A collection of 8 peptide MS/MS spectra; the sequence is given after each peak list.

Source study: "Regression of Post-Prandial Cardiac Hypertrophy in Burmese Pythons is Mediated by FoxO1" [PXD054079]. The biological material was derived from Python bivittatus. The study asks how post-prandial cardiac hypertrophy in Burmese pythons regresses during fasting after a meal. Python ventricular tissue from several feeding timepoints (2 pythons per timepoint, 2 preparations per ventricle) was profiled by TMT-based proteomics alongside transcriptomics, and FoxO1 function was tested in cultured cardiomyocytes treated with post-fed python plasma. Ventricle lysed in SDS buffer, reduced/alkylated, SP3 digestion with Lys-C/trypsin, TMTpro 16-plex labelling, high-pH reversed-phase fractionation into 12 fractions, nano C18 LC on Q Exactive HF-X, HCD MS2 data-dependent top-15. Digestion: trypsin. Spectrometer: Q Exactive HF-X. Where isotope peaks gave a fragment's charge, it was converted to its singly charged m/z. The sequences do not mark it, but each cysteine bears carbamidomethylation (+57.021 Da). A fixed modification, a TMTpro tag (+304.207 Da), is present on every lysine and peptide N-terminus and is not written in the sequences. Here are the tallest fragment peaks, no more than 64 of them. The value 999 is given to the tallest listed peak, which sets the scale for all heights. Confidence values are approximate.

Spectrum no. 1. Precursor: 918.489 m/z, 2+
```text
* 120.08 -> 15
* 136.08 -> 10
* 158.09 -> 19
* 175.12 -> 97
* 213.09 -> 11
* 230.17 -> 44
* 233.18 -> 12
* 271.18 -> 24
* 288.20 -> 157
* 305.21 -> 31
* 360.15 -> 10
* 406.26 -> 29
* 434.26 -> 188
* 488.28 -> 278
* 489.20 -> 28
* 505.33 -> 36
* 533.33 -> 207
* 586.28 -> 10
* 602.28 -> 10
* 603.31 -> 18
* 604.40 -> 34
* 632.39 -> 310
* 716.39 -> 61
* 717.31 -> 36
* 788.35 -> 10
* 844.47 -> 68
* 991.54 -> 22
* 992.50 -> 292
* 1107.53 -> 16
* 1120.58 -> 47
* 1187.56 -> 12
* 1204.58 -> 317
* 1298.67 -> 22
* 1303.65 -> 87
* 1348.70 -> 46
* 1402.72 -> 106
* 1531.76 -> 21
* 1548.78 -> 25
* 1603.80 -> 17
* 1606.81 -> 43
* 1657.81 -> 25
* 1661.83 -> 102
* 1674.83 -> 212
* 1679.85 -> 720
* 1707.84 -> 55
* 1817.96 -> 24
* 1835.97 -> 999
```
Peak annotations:
| m/z | ion |
|---|---|
| 175.12 | y1 |
| 288.20 | y2 |
| 488.28 | y4 |
| 603.31 | y5 |
| 716.39 | y6 |
| 992.50 | y8 |
| 1107.53 | y9 |
| 1204.58 | y10 |
| 1303.65 | y11 |
| 1402.72 | y12 |
| 434.26 | b1 |
| 533.33 | b2 |
| 632.39 | b3 |
| 844.47 | b5 |
| 991.54 | b6 |
| 1120.58 | b7 |
| 1348.70 | b9 |
| 1548.78 | b11 |
| 158.09 | y1-NH3 |
| 271.18 | y2-NH3 |
| 586.28 | y5-NH3 |
| 1187.56 | y10-NH3 |
| 406.26 | a1 |
| 505.33 | a2 |
| 604.40 | a3 |
| 1835.97 | prec |
| 213.09 | int(PD) |
| 360.15 | int(PDF) |
| 489.20 | int(PDFE) |
| 602.28 | int(PDFEL) |
| 717.31 | int(PDFELD) |
| 120.08 | imm F |
| 305.21 | intact tag |
Interpretation: EVVPDFELDAELR
Chance of being right: 0.99
Could also be: -
Share of listed intensity explained: 73%; Backbone bonds with an ion: 11 of 12; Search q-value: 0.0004

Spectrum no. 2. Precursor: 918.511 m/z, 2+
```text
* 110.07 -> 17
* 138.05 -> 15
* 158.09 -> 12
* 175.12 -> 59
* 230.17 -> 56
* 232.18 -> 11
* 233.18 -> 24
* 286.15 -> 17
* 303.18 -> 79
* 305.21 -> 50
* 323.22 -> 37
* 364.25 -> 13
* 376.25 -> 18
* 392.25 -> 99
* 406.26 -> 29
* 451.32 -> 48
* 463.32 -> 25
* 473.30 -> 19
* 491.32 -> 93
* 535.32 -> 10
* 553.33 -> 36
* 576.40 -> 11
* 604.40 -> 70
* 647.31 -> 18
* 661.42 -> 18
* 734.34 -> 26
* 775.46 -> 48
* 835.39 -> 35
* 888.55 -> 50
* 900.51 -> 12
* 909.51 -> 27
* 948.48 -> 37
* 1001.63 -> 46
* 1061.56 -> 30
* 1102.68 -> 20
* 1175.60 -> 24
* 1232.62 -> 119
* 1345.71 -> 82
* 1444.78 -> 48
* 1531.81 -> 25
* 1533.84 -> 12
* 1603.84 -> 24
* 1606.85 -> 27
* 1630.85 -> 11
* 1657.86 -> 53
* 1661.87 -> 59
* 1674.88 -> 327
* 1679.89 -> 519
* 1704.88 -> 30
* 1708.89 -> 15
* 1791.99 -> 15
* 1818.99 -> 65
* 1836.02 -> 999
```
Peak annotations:
| m/z | ion |
|---|---|
| 175.12 | y1 |
| 303.18 | y2 |
| 647.31 | y5 |
| 734.34 | y6 |
| 835.39 | y7 |
| 948.48 | y8 |
| 1061.56 | y9 |
| 1175.60 | y10 |
| 1232.62 | y11 |
| 1345.71 | y12 |
| 1444.78 | y13 |
| 392.25 | b1 |
| 491.32 | b2 |
| 604.40 | b3 |
| 661.42 | b4 |
| 775.46 | b5 |
| 888.55 | b6 |
| 1001.63 | b7 |
| 1102.68 | b8 |
| 1533.84 | b12 |
| 158.09 | y1-NH3 |
| 286.15 | y2-NH3 |
| 473.30 | b2-H2O |
| 364.25 | a1 |
| 463.32 | a2 |
| 576.40 | a3 |
| 909.51 | prec-H2O²⁺ |
| 1836.02 | prec |
| 305.21 | intact tag |
Interpretation: SVIGNLLTSSQEQR
Chance of being right: 0.99
Could also be: -
Share of listed intensity explained: 60%; Backbone bonds with an ion: 11 of 13; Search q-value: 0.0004

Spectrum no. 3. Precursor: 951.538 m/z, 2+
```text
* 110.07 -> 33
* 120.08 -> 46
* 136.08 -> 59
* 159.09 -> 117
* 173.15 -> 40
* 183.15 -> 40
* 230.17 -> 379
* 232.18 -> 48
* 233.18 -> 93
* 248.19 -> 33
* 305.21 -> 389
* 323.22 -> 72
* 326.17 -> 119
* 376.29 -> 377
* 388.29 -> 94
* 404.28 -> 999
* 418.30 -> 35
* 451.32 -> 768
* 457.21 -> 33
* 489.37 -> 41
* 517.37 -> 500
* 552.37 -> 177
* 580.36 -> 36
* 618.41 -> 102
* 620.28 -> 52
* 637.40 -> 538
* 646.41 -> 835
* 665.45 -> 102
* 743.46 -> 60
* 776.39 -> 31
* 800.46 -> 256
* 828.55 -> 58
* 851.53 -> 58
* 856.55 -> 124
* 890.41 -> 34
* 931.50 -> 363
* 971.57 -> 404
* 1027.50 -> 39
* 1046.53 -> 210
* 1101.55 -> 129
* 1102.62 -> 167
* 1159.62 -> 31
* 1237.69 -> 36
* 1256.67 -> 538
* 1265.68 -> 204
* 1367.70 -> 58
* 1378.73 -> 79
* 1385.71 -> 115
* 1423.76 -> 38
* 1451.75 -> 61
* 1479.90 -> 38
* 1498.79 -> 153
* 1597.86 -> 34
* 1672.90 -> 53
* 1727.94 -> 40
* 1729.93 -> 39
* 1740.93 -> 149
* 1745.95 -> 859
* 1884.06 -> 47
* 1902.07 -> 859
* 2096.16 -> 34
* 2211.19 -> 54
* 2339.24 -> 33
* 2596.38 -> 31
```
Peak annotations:
| m/z | ion |
|---|---|
| 451.32 | y1 |
| 637.40 | y2 |
| 800.46 | y3 |
| 931.50 | y4 |
| 1046.53 | y5 |
| 1159.62 | y6 |
| 1256.67 | y7 |
| 1385.71 | y8 |
| 1498.79 | y9 |
| 404.28 | b1 |
| 517.37 | b2 |
| 646.41 | b3 |
| 743.46 | b4 |
| 856.55 | b5 |
| 971.57 | b6 |
| 1102.62 | b7 |
| 1265.68 | b8 |
| 1451.75 | b9 |
| 1367.70 | y8-H2O |
| 376.29 | a1 |
| 489.37 | a2 |
| 618.41 | a3 |
| 828.55 | a5 |
| 1237.69 | a8 |
| 1423.76 | a9 |
| 1902.07 | prec |
| 326.17 | int(PID) |
| 457.21 | int(PIDM) |
| 620.28 | int(PIDMY) |
| 136.08 | imm Y |
| 159.09 | imm W |
| 305.21 | intact tag |
Interpretation: VIEPIDMYWK
Chance of being right: 0.99
Could also be: -
Share of listed intensity explained: 74%; Backbone bonds with an ion: 9 of 9; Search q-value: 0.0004

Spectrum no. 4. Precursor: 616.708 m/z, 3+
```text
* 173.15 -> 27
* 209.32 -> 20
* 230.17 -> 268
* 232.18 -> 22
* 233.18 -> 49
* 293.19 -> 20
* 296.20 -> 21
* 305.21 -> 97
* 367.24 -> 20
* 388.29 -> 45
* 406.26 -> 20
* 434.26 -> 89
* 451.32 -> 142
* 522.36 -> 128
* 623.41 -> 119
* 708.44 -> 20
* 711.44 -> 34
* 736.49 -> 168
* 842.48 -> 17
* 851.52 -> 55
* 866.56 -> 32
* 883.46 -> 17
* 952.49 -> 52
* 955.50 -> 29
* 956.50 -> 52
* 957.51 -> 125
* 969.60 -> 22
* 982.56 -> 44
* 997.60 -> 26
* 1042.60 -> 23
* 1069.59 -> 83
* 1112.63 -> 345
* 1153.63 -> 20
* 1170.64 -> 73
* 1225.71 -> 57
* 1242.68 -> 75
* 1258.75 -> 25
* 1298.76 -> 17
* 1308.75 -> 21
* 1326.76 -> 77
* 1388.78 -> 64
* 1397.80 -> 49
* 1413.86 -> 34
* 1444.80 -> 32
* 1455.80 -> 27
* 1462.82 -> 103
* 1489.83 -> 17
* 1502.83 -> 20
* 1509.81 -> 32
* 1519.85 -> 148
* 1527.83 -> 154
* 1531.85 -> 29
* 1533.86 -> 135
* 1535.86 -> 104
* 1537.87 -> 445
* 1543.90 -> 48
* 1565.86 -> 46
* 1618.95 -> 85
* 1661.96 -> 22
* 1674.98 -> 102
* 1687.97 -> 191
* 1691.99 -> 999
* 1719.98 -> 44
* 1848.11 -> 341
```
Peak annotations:
| m/z | ion |
|---|---|
| 451.32 | y1 |
| 522.36 | y2 |
| 623.41 | y3 |
| 736.49 | y4 |
| 851.52 | y5 |
| 982.56 | y6 |
| 434.26 | b1 |
| 866.56 | b2 |
| 997.60 | b3 |
| 1112.63 | b4 |
| 1225.71 | b5 |
| 1326.76 | b6 |
| 1397.80 | b7 |
| 1308.75 | b6-H2O |
| 406.26 | a1 |
| 969.60 | a3 |
| 1298.76 | a6 |
| 1848.11 | prec |
| 305.21 | intact tag |
Interpretation: EKMDLTAK
Chance of being right: 0.99
Could also be: -
Share of listed intensity explained: 32%; Backbone bonds with an ion: 7 of 7; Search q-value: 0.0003

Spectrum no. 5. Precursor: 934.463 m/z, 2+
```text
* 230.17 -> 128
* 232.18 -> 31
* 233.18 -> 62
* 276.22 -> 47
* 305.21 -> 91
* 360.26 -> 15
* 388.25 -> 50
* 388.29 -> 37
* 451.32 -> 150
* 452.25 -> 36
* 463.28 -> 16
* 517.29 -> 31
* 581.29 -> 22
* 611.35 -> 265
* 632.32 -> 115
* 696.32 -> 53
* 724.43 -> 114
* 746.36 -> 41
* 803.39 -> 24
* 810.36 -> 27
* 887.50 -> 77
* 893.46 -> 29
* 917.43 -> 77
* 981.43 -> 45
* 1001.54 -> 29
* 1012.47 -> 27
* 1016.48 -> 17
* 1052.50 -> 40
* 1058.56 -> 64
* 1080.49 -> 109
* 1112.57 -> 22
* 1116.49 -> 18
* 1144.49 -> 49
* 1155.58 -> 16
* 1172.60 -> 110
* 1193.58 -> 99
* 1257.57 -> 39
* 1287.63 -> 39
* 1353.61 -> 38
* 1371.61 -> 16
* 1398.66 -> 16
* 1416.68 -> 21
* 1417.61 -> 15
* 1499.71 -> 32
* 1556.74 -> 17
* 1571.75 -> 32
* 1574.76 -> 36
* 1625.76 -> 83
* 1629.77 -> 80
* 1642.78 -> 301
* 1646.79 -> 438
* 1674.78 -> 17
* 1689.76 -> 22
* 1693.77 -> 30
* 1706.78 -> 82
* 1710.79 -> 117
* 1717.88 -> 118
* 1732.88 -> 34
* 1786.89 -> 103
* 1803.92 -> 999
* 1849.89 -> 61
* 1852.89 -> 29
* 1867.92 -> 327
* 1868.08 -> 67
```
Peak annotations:
| m/z | ion |
|---|---|
| 451.32 | y1 |
| 611.35 | y2 |
| 724.43 | y3 |
| 887.50 | y4 |
| 1001.54 | y5 |
| 1058.56 | y6 |
| 1172.60 | y7 |
| 1287.63 | y8 |
| 1416.68 | y9 |
| 452.25 | b1 |
| 581.29 | b2 |
| 696.32 | b3 |
| 810.36 | b4 |
| 981.43 | b6 |
| 1144.49 | b7 |
| 1257.57 | b8 |
| 1417.61 | b9 |
| 1155.58 | y7-NH3 |
| 1398.66 | y9-H2O |
| 517.29 | b2-CH4SO |
| 632.32 | b3-CH4SO |
| 746.36 | b4-CH4SO |
| 803.39 | b5-CH4SO |
| 917.43 | b6-CH4SO |
| 1080.49 | b7-CH4SO |
| 1193.58 | b8-CH4SO |
| 1353.61 | b9-CH4SO |
| 1116.49 | a7 |
| 1867.92 | prec |
| 305.21 | intact tag |
Interpretation: M[Oxidation]EDNGNYICK
Chance of being right: 0.99
Could also be: -
Share of listed intensity explained: 40%; Backbone bonds with an ion: 9 of 9; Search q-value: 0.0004

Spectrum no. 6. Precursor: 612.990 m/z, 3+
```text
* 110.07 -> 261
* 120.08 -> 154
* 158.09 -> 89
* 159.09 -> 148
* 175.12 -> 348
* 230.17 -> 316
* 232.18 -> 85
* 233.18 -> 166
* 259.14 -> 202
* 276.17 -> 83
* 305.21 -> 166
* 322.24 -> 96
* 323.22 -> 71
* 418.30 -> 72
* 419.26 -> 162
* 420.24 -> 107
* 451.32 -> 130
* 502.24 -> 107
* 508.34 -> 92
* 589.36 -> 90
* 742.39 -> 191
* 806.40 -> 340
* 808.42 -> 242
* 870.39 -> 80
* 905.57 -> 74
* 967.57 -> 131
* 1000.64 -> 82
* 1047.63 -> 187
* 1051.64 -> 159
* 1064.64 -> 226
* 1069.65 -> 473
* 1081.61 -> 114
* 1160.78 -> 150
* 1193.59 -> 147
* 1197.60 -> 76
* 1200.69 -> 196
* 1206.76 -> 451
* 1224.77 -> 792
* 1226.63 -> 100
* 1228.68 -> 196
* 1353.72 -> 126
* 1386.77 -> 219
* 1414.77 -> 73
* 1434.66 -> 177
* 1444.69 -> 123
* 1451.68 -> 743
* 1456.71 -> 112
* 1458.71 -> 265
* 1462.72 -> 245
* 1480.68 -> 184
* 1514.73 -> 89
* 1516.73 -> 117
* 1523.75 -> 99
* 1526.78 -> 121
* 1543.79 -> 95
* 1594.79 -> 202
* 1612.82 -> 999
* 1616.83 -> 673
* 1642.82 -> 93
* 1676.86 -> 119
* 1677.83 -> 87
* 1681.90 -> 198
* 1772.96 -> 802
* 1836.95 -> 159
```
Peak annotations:
| m/z | ion |
|---|---|
| 175.12 | y1 |
| 276.17 | y2 |
| 870.39 | y6 |
| 420.24 | b1 |
| 967.57 | b3 |
| 1081.61 | b4 |
| 1228.68 | b5 |
| 1414.77 | b6 |
| 158.09 | y1-NH3 |
| 259.14 | y2-NH3 |
| 806.40 | y6-CH4SO |
| 1353.72 | y8-CH4SO |
| 1543.79 | b7-H2O |
| 1200.69 | a5 |
| 1386.77 | a6 |
| 1836.95 | prec |
| 120.08 | imm F |
| 159.09 | imm W |
| 305.21 | intact tag |
Interpretation: DKDNFWM[Oxidation]TR
Chance of being right: 0.90
Could also be: -
Share of listed intensity explained: 22%; Backbone bonds with an ion: 7 of 8; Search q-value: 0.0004

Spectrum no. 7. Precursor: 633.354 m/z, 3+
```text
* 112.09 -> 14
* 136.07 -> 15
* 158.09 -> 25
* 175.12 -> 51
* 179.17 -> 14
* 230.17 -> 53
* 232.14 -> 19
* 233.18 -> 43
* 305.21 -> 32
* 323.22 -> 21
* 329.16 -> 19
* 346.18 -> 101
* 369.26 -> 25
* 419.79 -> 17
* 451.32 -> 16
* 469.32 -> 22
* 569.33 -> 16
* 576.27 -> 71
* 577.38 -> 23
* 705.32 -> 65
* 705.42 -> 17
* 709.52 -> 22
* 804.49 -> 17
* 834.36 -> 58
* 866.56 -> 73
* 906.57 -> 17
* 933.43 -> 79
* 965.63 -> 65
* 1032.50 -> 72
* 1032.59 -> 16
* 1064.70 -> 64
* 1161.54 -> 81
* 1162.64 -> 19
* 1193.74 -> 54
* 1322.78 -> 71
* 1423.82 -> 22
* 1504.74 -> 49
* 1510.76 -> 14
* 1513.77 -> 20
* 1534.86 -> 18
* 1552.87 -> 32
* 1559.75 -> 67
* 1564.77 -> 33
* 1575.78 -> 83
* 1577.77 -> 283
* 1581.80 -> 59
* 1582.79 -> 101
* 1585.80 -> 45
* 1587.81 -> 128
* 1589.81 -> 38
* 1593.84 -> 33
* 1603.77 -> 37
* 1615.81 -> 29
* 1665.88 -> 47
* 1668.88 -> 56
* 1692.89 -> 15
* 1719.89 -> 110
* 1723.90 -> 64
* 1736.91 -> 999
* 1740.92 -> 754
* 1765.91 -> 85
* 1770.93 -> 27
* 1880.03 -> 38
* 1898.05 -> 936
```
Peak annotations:
| m/z | ion |
|---|---|
| 175.12 | y1 |
| 232.14 | y2 |
| 346.18 | y3 |
| 576.27 | y5 |
| 705.32 | y6 |
| 834.36 | y7 |
| 933.43 | y8 |
| 1032.50 | y9 |
| 1161.54 | y10 |
| 369.26 | b1²⁺ |
| 866.56 | b2 |
| 965.63 | b3 |
| 1064.70 | b4 |
| 1193.74 | b5 |
| 1322.78 | b6 |
| 1423.82 | b7 |
| 1552.87 | b8 |
| 158.09 | y1-NH3 |
| 329.16 | y3-NH3 |
| 1534.86 | b8-H2O |
| 709.52 | a1 |
| 1898.05 | prec |
| 112.09 | imm R-NH3 |
| 305.21 | intact tag |
Interpretation: KEVVEETENGR
Chance of being right: 0.99
Could also be: -
Share of listed intensity explained: 37%; Backbone bonds with an ion: 10 of 10; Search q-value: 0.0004

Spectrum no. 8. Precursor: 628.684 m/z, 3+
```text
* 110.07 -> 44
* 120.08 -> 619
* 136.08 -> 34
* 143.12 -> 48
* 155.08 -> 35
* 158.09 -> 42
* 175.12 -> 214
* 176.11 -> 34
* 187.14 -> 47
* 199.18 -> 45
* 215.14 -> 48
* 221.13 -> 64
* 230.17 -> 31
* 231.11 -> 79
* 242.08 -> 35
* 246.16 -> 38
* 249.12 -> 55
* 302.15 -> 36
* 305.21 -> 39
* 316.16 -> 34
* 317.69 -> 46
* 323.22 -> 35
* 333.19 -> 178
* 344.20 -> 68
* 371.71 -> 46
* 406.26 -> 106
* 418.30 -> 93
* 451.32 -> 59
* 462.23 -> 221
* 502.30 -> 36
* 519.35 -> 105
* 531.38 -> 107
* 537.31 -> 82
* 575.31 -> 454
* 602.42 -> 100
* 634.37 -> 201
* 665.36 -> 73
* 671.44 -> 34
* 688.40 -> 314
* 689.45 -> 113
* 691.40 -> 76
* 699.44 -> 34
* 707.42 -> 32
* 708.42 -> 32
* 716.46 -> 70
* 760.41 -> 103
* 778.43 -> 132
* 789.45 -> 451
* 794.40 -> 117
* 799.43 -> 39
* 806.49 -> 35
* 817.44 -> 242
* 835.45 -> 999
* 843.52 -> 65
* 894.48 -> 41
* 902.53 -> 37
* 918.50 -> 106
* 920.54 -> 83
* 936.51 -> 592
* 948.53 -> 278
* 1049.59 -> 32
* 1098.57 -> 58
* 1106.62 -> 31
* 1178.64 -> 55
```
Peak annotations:
| m/z | ion |
|---|---|
| 175.12 | y1 |
| 246.16 | y2 |
| 333.19 | y3 |
| 462.23 | y4 |
| 575.31 | y5 |
| 688.40 | y6 |
| 789.45 | y7 |
| 936.51 | y8 |
| 1049.59 | y9 |
| 1106.62 | y10 |
| 406.26 | b1 |
| 519.35 | b2 |
| 634.37 | b3 |
| 691.40 | b4 |
| 778.43 | b5 |
| 835.45 | b6 |
| 948.53 | b7 |
| 158.09 | y1-NH3 |
| 316.16 | y3-NH3 |
| 918.50 | y8-H2O |
| 760.41 | b5-H2O |
| 817.44 | b6-H2O |
| 1178.64 | b9-H2O |
| 920.54 | a7 |
| 187.14 | int(TL-CO) |
| 215.14 | int(TL) |
| 221.13 | int(FT-CO) |
| 231.11 | int(FT-H2O) |
| 249.12 | int(FT) |
| 120.08 | imm F |
| 305.21 | intact tag |
Interpretation: TLDGSGIFTLIESAR
Chance of being right: 0.99
Could also be: -
Share of listed intensity explained: 77%; Backbone bonds with an ion: 14 of 14; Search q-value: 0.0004